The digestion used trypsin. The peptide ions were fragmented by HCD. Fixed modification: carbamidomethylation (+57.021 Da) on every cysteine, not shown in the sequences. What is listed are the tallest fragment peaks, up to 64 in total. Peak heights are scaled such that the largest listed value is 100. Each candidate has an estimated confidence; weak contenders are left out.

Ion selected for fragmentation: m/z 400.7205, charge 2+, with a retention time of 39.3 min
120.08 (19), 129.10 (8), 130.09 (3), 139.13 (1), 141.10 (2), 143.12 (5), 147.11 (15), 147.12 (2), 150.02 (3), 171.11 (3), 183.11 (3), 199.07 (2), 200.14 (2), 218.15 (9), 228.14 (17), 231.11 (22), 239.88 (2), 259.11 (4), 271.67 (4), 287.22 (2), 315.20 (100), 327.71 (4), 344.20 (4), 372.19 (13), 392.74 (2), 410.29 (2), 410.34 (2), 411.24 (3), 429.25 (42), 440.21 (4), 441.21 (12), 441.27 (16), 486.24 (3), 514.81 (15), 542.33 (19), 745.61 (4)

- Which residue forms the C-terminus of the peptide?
  K, lysine.

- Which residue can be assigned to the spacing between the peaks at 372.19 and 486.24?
  With a residue mass of 114.04, asparagine (N) matches the gap of 114.05.

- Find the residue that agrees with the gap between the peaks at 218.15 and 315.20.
  The residue mass of proline (P) is 97.05, which matches the gap of 97.05.

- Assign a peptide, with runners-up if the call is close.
  (-17.03)-QFLNPAK, 0.99

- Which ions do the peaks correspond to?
  m/z 147.11: y1
m/z 218.15: y2
m/z 315.20: y3
m/z 429.25: y4
m/z 542.33: y5
m/z 271.67: y5²⁺
m/z 259.11: b2
m/z 372.19: b3
m/z 486.24: b4
m/z 129.10: y1-H2O
m/z 130.09: y1-NH3
m/z 200.14: y2-H2O
m/z 411.24: y4-H2O
m/z 231.11: a2
m/z 344.20: a3
m/z 228.14: internal-LN
m/z 120.08: imm F

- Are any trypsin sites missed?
  None present.

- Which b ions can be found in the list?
  b2, b3 and b4.

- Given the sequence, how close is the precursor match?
  We calculate m/z 400.7187, so the error is +4.5 ppm.

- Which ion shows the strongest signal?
  The signal at m/z 315.20 is annotated y3: the last 3 residues (PAK), charge 1+.